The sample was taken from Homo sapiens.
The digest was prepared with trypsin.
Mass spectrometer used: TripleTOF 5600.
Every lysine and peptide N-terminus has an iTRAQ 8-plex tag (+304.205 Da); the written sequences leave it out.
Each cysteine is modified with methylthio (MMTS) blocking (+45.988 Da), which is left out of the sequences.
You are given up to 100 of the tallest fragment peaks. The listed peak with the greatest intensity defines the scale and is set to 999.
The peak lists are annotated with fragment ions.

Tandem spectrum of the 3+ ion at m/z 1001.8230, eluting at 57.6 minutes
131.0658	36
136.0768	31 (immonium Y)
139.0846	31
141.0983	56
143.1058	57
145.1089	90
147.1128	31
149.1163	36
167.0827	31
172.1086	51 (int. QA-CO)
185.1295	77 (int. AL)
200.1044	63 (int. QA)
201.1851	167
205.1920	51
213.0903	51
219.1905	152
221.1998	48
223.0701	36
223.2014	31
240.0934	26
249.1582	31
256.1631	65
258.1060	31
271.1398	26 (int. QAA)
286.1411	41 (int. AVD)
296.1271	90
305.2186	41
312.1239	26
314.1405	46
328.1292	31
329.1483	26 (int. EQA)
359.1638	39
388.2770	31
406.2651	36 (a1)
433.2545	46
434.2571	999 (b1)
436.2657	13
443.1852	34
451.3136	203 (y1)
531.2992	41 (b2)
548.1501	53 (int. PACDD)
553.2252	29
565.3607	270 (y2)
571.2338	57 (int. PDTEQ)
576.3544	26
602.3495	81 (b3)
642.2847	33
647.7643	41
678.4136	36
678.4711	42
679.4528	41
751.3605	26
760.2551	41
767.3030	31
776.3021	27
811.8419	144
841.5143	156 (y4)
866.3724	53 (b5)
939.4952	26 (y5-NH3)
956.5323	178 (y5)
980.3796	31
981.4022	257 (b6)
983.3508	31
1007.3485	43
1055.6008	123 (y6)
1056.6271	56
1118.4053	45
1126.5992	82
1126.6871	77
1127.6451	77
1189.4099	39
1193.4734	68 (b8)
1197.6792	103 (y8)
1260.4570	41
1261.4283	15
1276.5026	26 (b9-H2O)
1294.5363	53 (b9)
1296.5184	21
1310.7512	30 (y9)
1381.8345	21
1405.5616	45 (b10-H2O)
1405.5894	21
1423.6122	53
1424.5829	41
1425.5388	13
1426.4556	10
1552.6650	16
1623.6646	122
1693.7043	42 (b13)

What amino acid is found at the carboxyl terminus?
Lysine (K)

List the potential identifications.
EPACDDPDTEQAALAAVDYINK
Estimated probability: 0.99

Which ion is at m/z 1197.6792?
m/z 1197.6792 is assigned as y8, that is, the last 8 residues (AAVDYINK), charge 1+.

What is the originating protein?
Alpha-2-HS-glycoprotein (AHSG, P12763, Bos taurus), residues 29 to 50.

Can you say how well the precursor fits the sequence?
m/z calculated: 1001.8227. Resulting error: +0.3 ppm.